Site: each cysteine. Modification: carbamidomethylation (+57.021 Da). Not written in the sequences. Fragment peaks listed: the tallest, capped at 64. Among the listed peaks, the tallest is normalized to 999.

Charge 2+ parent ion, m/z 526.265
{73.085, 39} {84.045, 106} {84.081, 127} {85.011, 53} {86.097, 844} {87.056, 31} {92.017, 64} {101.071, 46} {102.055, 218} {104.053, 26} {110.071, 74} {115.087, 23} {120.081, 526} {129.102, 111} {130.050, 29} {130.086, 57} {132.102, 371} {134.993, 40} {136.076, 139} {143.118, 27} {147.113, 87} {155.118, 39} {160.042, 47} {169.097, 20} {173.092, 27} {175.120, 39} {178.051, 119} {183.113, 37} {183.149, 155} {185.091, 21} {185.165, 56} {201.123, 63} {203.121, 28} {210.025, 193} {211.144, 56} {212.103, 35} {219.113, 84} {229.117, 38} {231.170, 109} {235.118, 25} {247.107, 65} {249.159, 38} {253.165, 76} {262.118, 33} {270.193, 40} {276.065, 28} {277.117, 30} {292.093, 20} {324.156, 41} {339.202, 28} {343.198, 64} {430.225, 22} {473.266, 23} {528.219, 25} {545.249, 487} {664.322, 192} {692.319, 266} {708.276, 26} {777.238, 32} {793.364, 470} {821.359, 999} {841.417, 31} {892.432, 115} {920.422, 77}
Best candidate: LRCDFEVL - 99%
Modified residues: only the fixed ones
Explained intensity: 68%
Bond coverage: 6 of 7
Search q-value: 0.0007
Cleavage: one end was not made by the enzyme
Stretches of unproven order: L1-R2
Peak assignments: b6 (821.36) | immonium L/I (86.10) | immonium F (120.08) | b4 (545.25) | a6 (793.36) | y1 (132.10) | b5 (692.32) | immonium E (102.06) | a5 (664.32) | a7 (892.43) | y2 (231.17) | immonium E-H2O (84.05) | b7 (920.42) | b2-NH3 (253.17) | EV-CO internal (201.12) | b2 (270.19) | EV internal (229.12) | FE internal (277.12) | CD internal (276.07) | b4-NH3 (528.22) | b3 (430.23)

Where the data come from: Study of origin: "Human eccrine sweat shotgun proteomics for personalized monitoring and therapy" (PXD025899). Sample source (organism): Homo sapiens. Experimental condition: material: eccrine sweat; clinical group: healthy. Protein cleavage by trypsin. The experiment used Q Exactive Plus as its mass spectrometer. Fragment m/z values are singly charged equivalents where a charge could be assigned, and as recorded otherwise.